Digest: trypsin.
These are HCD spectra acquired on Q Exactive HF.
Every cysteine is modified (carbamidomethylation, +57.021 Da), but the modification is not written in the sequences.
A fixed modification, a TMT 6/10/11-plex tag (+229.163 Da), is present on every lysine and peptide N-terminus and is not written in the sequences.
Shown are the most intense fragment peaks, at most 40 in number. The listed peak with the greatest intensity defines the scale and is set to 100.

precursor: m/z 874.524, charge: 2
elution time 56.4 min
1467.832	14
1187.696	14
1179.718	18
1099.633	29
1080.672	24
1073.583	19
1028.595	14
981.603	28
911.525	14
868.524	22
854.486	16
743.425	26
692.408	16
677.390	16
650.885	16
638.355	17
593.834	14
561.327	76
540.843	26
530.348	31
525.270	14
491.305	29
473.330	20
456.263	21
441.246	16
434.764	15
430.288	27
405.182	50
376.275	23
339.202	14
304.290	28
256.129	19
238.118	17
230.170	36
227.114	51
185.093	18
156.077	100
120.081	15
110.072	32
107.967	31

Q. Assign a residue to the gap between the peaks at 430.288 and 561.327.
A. Observed 131.039, residue mass 131.040, matched to methionine (M).

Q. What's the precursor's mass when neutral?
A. Neutral mass: 1747.033 Da; formula: (m/z − 1.00728) × 2.

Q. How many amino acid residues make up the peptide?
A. 14 residues long.

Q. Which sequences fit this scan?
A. SLMPPLLVVQTLAH - 99%

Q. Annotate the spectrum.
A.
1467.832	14 [?]
1187.696	14 [?]
1179.718	18 [?]
1099.633	29 [?]
1080.672	24 [b8]
1073.583	19 [?]
1028.595	14 [?]
981.603	28 [b7]
911.525	14 [?]
868.524	22 [b6]
854.486	16 [?]
743.425	26 [?]
692.408	16 [?]
677.390	16 [?]
650.885	16 [?]
638.355	17 [?]
593.834	14 [?]
561.327	76 [b3]
540.843	26 [?]
530.348	31 [?]
525.270	14 [?]
491.305	29 [?]
473.330	20 [?]
456.263	21 [?]
441.246	16 [y4]
434.764	15 [?]
430.288	27 [b2]
405.182	50 [?]
376.275	23 [?]
339.202	14 [?]
304.290	28 [?]
256.129	19 [?]
238.118	17 [?]
230.170	36 [whole tag]
227.114	51 [y2]
185.093	18 [?]
156.077	100 [y1]
120.081	15 [?]
110.072	32 [H immonium]
107.967	31 [?]

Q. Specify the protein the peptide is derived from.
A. Vacuolar protein sorting-associated protein 11 homolog (Vps11, D3ZTB4), residues 749 to 762.

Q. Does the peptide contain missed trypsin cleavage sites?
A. No missed sites.

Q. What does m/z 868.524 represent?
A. The peak at m/z 868.524 comes from b6, that is, the first 6 residues (SLMPPL), charge 1+.

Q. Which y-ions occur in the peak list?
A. y1, y2 and y4.